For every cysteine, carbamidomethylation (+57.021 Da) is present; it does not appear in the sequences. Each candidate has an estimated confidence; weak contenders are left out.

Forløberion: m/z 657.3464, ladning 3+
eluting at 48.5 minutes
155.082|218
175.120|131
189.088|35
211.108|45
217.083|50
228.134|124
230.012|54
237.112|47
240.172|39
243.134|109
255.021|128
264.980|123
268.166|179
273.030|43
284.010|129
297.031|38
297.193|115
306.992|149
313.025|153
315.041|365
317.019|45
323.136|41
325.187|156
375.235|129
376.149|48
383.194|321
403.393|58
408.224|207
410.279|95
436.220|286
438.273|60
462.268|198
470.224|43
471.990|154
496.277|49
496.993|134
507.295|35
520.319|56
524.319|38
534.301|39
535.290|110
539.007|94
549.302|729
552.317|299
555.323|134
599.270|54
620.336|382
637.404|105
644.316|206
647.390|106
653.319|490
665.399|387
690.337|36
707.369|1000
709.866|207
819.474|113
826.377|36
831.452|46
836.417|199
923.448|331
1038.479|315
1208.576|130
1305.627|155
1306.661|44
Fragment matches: 155.082 int GP, 175.120 y1, 189.088 int SE-CO, 211.108 b2-NH3, 217.083 int SE, 228.134 b2, 268.166 int PGI, 325.187 int GPGI, 375.235 y3, 383.194 int PGLD, 462.268 y4, 470.224 int PGLDS, 524.319 a6, 534.301 b6-H2O, 535.290 b6-NH3, 549.302 y5, 552.317 b6, 599.270 int PGLDSE, 620.336 y6, 637.404 a7, 644.316 y13-H2O++, 647.390 b7-H2O, 653.319 y13++, 665.399 b7, 690.337 y7-NH3, 707.369 y7, 709.866 y14++, 819.474 b9, 836.417 y8, 923.448 y9, 1038.479 y10, 1208.576 y12, 1305.627 y13
Top hit: VQGPGILPGLDSESASSSIR 0.99
Modifications: none | Molecular formula: C83H140N24O31 | Theoretical neutral mass: 1969.0116 Da | Precursor error: +2.9 ppm | Cleavages seen: 14 of 19 | Neutral mass: 1969.017 Da | Residues whose order the peaks leave open: V1-Q2, G3-I6, S18-I19

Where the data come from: The sample comes from Homo sapiens. Protein cleavage by trypsin. Fragmented by HCD.